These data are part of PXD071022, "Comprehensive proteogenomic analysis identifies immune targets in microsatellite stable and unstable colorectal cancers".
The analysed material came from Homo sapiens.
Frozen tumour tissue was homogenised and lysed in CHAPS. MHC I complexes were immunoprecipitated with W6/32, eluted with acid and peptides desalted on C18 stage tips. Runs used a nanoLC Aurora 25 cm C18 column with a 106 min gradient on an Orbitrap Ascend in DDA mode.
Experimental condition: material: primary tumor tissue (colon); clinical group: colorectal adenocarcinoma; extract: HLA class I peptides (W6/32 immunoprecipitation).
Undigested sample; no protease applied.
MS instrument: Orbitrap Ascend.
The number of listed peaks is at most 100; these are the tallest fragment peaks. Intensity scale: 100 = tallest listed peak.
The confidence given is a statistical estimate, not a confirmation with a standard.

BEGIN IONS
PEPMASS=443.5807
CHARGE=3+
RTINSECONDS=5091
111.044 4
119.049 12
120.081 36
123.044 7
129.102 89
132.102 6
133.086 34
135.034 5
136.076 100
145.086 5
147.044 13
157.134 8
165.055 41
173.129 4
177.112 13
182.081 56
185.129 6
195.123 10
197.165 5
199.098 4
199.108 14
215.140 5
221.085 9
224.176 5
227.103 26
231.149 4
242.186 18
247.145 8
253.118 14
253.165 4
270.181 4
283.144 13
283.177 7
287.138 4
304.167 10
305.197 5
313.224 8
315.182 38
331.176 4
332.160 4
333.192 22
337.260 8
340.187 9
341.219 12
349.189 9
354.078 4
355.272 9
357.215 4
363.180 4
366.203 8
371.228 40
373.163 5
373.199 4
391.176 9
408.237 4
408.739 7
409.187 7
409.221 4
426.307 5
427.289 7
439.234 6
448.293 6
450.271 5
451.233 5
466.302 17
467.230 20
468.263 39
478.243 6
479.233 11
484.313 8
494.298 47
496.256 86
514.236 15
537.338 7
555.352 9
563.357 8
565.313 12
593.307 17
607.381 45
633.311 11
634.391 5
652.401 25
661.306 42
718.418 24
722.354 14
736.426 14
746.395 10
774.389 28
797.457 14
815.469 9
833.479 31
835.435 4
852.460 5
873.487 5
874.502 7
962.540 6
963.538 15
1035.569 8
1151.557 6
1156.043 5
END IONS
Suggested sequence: GKFYPELKLAY - 99%
Modified residues: none | Formula: C66H97N13O16 | Theoretical neutral mass: 1327.7176 Da | Explained intensity: 56% | Cleavages seen: 8 of 10 | Order not shown by the fragments: G1-F3
Assigned peaks: 136.076 = imm(Y), 496.256 = b4, 182.081 = y1, 494.298 = y4, 607.381 = y5, 371.228 = ELK internal, 468.263 = a4, 315.182 = b3-H2O, 120.081 = imm(F), 833.479 = y7, 227.103 = PE internal, 652.401 = PELKLA internal, 718.418 = y6-H2O, 333.192 = b3, 242.186 = LK internal, 593.307 = b5, 963.538 = b8, 722.354 = b6, 253.118 = y2, 199.108 = PE-CO internal, 736.426 = y6, 565.313 = a5, 479.233 = b4-NH3, 340.187 = PEL internal, 815.469 = y7-H2O, 355.272 = LKL internal, 313.224 = KLA internal, 484.313 = ELKL internal, 157.134 = LA-CO internal, 366.203 = y3, 478.243 = b4-H2O, 439.234 = KFY internal, 185.129 = LA internal, 426.307 = LKLA internal, 305.197 = a3, 835.435 = b7, 408.237 = y7-H2O++